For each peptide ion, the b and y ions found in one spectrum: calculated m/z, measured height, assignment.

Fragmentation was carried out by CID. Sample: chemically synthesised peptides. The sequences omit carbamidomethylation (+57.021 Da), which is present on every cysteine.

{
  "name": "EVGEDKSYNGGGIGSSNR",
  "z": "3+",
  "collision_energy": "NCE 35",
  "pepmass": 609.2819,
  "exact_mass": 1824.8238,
  "mzs": [175.119, 229.118, 232.117, 286.140, 289.162, 317.169, 345.680, 373.172, 374.191, 376.194, 402.702, 415.182, 454.703, 459.723, 463.226, 511.725, 520.247, 530.209, 540.236, 541.255, 568.746, 584.771, 597.257, 633.331, 648.818, 653.799, 658.304, 682.310, 690.353, 706.332, 725.826, 745.336, 747.374, 769.342, 770.853, 799.364, 804.396, 826.363, 848.898, 908.400, 918.439, 1022.443, 1079.464, 1081.502, 1136.485, 1168.534, 1193.507, 1306.591],
  "intensities": [2, 15, 1, 5, 9, 25, 21, 3, 10, 51, 22, 8, 5, 24, 114, 8, 1000, 15, 13, 11, 23, 17, 452, 42, 8, 169, 7, 41, 46, 54, 22, 5, 26, 6, 12, 274, 29, 9, 8, 10, 11, 7, 5, 1, 4, 1, 32, 1],
  "annotation": ["y(1)", "b(2)", "y(4)++", "b(3)", "y(2)", "y(6)++", "y(7)++", "b(7)++", "y(8)++", "y(3)", "y(9)++", "b(4)", "b(8)++", "y(10)++", "y(4)", "b(9)++", "y(5)", "b(5)", "b(10)++", "y(11)++", "b(11)++", "y(12)++", "b(12)++", "y(6)", "y(13)++", "b(13)++", "b(6)", "b(14)++", "y(7)", "y(14)++", "b(15)++", "b(7)", "y(8)", "b(16)++", "y(15)++", "y(16)++", "y(9)", "b(17)++", "y(17)++", "b(8)", "y(10)", "b(9)", "b(10)", "y(11)", "b(11)", "y(12)", "b(12)", "b(13)"]
}

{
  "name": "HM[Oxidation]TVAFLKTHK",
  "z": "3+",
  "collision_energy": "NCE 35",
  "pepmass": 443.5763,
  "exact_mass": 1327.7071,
  "mzs": [143.054, 147.113, 193.113, 243.112, 257.161, 278.631, 284.172, 285.102, 313.703, 352.165, 385.219, 386.149, 387.237, 408.707, 422.756, 472.290, 485.218, 513.314, 522.814, 523.279, 556.255, 591.808, 596.331, 626.398, 703.323, 773.467, 816.407, 844.504, 943.572, 944.502, 1044.620, 1045.550],
  "intensities": [1, 32, 11, 17, 12, 9, 12, 45, 25, 15, 65, 41, 50, 39, 1000, 14, 35, 107, 79, 79, 127, 494, 132, 49, 93, 18, 39, 12, 1, 7, 1, 6],
  "annotation": ["b(2)++", "y(1)", "y(3)++", "b(4)++", "y(4)++", "b(5)++", "y(2)", "b(2)", "y(5)++", "b(6)++", "y(3)", "b(3)", "y(6)++", "b(7)++", "y(7)++", "y(8)++", "b(4)", "y(4)", "y(9)++", "b(9)++", "b(5)", "b(10)++", "y(10)++", "y(5)", "b(6)", "y(6)", "b(7)", "y(7)", "y(8)", "b(8)", "y(9)", "b(9)"]
}

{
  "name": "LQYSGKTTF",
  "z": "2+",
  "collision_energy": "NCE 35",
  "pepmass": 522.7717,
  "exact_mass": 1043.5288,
  "mzs": [166.086, 242.150, 267.134, 277.153, 339.184, 368.182, 402.200, 405.213, 440.232, 466.230, 492.245, 496.277, 549.267, 553.298, 640.330, 677.362, 778.409, 803.393, 879.457, 931.452],
  "intensities": [36, 443, 20, 11, 8, 10, 3, 121, 63, 44, 85, 21, 9, 83, 205, 24, 28, 1000, 109, 8],
  "annotation": ["y(1)", "b(2)", "y(2)", "y(5)++", "b(6)++", "y(3)", "y(7)++", "b(3)", "b(8)++", "y(8)++", "b(4)", "y(4)", "b(5)", "y(5)", "y(6)", "b(6)", "b(7)", "y(7)", "b(8)", "y(8)"]
}

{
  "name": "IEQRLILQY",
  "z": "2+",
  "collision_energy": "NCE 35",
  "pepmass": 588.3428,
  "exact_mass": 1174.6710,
  "mzs": [182.081, 243.134, 264.150, 310.140, 320.692, 371.193, 377.235, 423.224, 433.777, 467.279, 497.806, 527.294, 531.801, 536.308, 640.378, 649.392, 753.462, 805.493, 866.546, 933.552, 994.604, 1062.594],
  "intensities": [22, 52, 1, 166, 1, 11, 20, 302, 73, 12, 1000, 32, 11, 44, 71, 21, 653, 24, 485, 81, 112, 5],
  "annotation": ["y(1)", "b(2)", "b(4)++", "y(2)", "b(5)++", "b(3)", "b(6)++", "y(3)", "b(7)++", "y(7)++", "b(8)++", "b(4)", "y(8)++", "y(4)", "b(5)", "y(5)", "b(6)", "y(6)", "b(7)", "y(7)", "b(8)", "y(8)"]
}

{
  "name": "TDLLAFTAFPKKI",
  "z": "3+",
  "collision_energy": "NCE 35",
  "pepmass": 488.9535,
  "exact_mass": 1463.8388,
  "mzs": [217.082, 243.176, 260.197, 316.710, 330.166, 352.229, 388.292, 402.753, 443.250, 476.287, 514.287, 568.347, 603.332, 624.889, 632.413, 661.356, 667.379, 682.403, 703.450, 762.403, 804.498, 833.440, 951.566, 980.509, 1022.603, 1077.562, 1135.687, 1205.656],
  "intensities": [192, 5, 16, 1, 129, 5, 3, 28, 64, 82, 22, 481, 2, 1000, 17, 5, 27, 209, 11, 2, 9, 6, 5, 1, 6, 1, 1, 1],
  "annotation": ["b(2)", "y(4)++", "y(2)", "y(5)++", "b(3)", "y(6)++", "y(3)", "y(7)++", "b(4)", "y(8)++", "b(5)", "y(10)++", "b(11)++", "y(11)++", "y(5)", "b(6)", "b(12)++", "y(12)++", "y(6)", "b(7)", "y(7)", "b(8)", "y(8)", "b(9)", "y(9)", "b(10)", "y(10)", "b(11)"]
}

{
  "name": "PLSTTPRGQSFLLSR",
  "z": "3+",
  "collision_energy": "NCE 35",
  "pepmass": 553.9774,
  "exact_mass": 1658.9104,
  "mzs": [175.119, 211.144, 262.151, 298.176, 318.197, 361.713, 375.235, 377.216, 399.224, 405.727, 425.743, 454.253, 469.756, 488.319, 500.271, 513.272, 580.830, 597.324, 631.354, 635.388, 643.349, 681.878, 699.891, 722.420, 725.394, 743.407, 753.425, 781.936, 810.447, 850.478, 907.500, 938.505, 1025.537, 1172.606],
  "intensities": [1, 45, 1, 12, 1, 1, 4, 1, 2, 1, 1, 1, 2, 6, 6, 3, 79, 1, 48, 3, 2, 96, 3, 4, 1000, 1, 1, 148, 1, 1, 3, 1, 1, 1],
  "annotation": ["y(1)", "b(2)", "y(2)", "b(3)", "y(5)++", "y(6)++", "y(3)", "b(7)++", "b(4)", "b(8)++", "y(7)++", "y(8)++", "b(9)++", "y(4)", "b(5)", "b(10)++", "y(10)++", "b(6)", "y(11)++", "y(5)", "b(12)++", "y(12)++", "b(13)++", "y(6)", "y(13)++", "b(14)++", "b(7)", "y(14)++", "b(8)", "y(7)", "y(8)", "b(9)", "b(10)", "b(11)"]
}

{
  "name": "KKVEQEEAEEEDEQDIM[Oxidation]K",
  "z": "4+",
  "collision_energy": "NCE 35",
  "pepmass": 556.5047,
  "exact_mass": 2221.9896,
  "mzs": [243.158, 257.197, 261.633, 294.148, 307.187, 325.663, 356.266, 357.849, 390.184, 400.863, 407.232, 436.230, 443.877, 447.697, 471.748, 482.219, 485.308, 512.219, 522.259, 525.234, 536.269, 567.920, 576.740, 600.791, 606.262, 613.367, 643.957, 650.318, 665.312, 676.780, 692.969, 722.826, 742.409, 779.360, 787.347, 805.822, 851.376, 871.452, 894.387, 908.890, 934.373, 942.489, 965.432, 983.907, 1023.430, 1071.532],
  "intensities": [2, 2, 28, 129, 4, 108, 41, 6, 98, 42, 129, 56, 143, 278, 154, 117, 20, 62, 566, 433, 484, 20, 20, 499, 191, 9, 104, 518, 1000, 2, 144, 822, 19, 176, 493, 2, 50, 5, 147, 161, 1, 3, 71, 2, 13, 2],
  "annotation": ["b(4)++", "b(2)", "y(4)++", "y(2)", "b(5)++", "y(5)++", "b(3)", "b(9)+++", "y(6)++", "b(10)+++", "y(3)", "b(7)++", "b(11)+++", "y(7)++", "b(8)++", "b(12)+++", "b(4)", "y(8)++", "y(4)", "b(13)+++", "b(9)++", "b(14)+++", "y(9)++", "b(10)++", "b(15)+++", "b(5)", "b(16)+++", "y(5)", "b(11)++", "y(11)++", "b(17)+++", "b(12)++", "b(6)", "y(6)", "b(13)++", "y(13)++", "b(14)++", "b(7)", "y(7)", "b(15)++", "y(15)++", "b(8)", "b(16)++", "y(16)++", "y(8)", "b(9)"]
}

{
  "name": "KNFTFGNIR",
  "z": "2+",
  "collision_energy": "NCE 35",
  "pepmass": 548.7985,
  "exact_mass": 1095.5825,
  "mzs": [175.119, 230.137, 243.145, 246.134, 288.203, 348.179, 354.195, 390.214, 402.246, 405.201, 427.730, 459.267, 461.743, 484.751, 491.261, 606.336, 638.330, 695.351, 707.383, 809.394, 854.452, 922.478, 968.495],
  "intensities": [44, 4, 56, 4, 22, 11, 12, 59, 38, 9, 29, 244, 20, 69, 83, 344, 61, 24, 472, 15, 554, 48, 1000],
  "annotation": ["y(1)", "y(4)++", "b(2)", "b(4)++", "y(2)", "b(6)++", "y(6)++", "b(3)", "y(3)", "b(7)++", "y(7)++", "y(4)", "b(8)++", "y(8)++", "b(4)", "y(5)", "b(5)", "b(6)", "y(6)", "b(7)", "y(7)", "b(8)", "y(8)"]
}

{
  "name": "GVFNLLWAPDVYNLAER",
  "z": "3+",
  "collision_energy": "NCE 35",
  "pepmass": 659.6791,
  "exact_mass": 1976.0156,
  "mzs": [188.103, 304.162, 304.166, 375.199, 383.198, 418.208, 488.283, 490.246, 531.293, 538.772, 574.291, 602.326, 644.377, 667.330, 723.872, 765.389, 780.414, 830.456, 837.436, 864.457, 901.493, 910.970, 960.504, 979.484, 998.546, 1076.537, 1113.573, 1147.574, 1212.641, 1333.654, 1375.704, 1446.738, 1489.747],
  "intensities": [2, 21, 21, 73, 37, 9, 61, 12, 104, 187, 1000, 89, 204, 37, 118, 61, 26, 382, 40, 23, 107, 66, 47, 28, 14, 172, 8, 4, 11, 1, 1, 1, 4],
  "annotation": ["y(3)++", "y(2)", "b(3)", "y(3)", "y(6)++", "b(4)", "y(4)", "y(8)++", "b(5)", "y(9)++", "y(10)++", "y(5)", "b(6)", "y(11)++", "y(12)++", "y(6)", "y(13)++", "b(7)", "y(14)++", "y(7)", "b(8)", "y(15)++", "y(16)++", "y(8)", "b(9)", "y(9)", "b(10)", "y(10)", "b(11)", "y(11)", "b(12)", "y(12)", "b(13)"]
}

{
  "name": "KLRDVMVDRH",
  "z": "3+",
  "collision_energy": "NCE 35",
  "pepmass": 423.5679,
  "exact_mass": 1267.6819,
  "mzs": [156.077, 214.106, 242.186, 257.161, 263.640, 306.695, 312.178, 329.160, 372.215, 378.695, 398.287, 427.205, 436.208, 479.263, 513.314, 514.259, 526.273, 557.313, 570.801, 612.383, 657.314, 743.423, 756.382, 842.492, 871.409, 957.519, 1027.510],
  "intensities": [226, 13, 22, 85, 110, 39, 124, 97, 1000, 283, 56, 107, 4, 83, 185, 188, 458, 138, 440, 45, 86, 26, 69, 3, 3, 21, 1],
  "annotation": ["y(1)", "y(3)++", "b(2)", "b(4)++", "y(4)++", "b(5)++", "y(2)", "y(5)++", "b(6)++", "y(6)++", "b(3)", "y(3)", "y(7)++", "b(8)++", "b(4)", "y(8)++", "y(4)", "b(9)++", "y(9)++", "b(5)", "y(5)", "b(6)", "y(6)", "b(7)", "y(7)", "b(8)", "y(8)"]
}

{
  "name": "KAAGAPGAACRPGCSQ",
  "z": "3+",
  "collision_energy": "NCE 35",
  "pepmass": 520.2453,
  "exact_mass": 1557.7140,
  "mzs": [147.076, 200.121, 200.139, 234.108, 248.648, 271.176, 277.158, 312.677, 328.198, 348.195, 352.661, 394.139, 399.235, 428.211, 432.676, 496.288, 503.713, 506.261, 532.224, 548.213, 553.309, 554.788, 580.750, 583.298, 616.269, 624.346, 644.780, 663.314, 680.298, 695.383, 704.314, 706.830, 715.817, 855.414, 864.345, 935.382, 1006.419, 1011.515, 1063.441],
  "intensities": [9, 12, 12, 113, 5, 17, 9, 108, 9, 327, 38, 34, 77, 18, 110, 38, 73, 58, 26, 1000, 62, 29, 55, 189, 13, 227, 47, 780, 14, 135, 163, 826, 83, 22, 148, 25, 1, 1, 1],
  "annotation": ["y(1)", "b(5)++", "b(2)", "y(2)", "b(6)++", "b(3)", "b(7)++", "b(8)++", "b(4)", "b(9)++", "y(6)++", "y(3)", "b(5)", "b(10)++", "y(7)++", "b(6)", "y(9)++", "b(11)++", "y(10)++", "y(5)", "b(7)", "b(12)++", "y(11)++", "b(13)++", "y(12)++", "b(8)", "y(13)++", "b(14)++", "y(14)++", "b(9)", "y(6)", "b(15)++", "y(15)++", "b(10)", "y(7)", "y(8)", "y(9)", "b(11)", "y(10)"]
}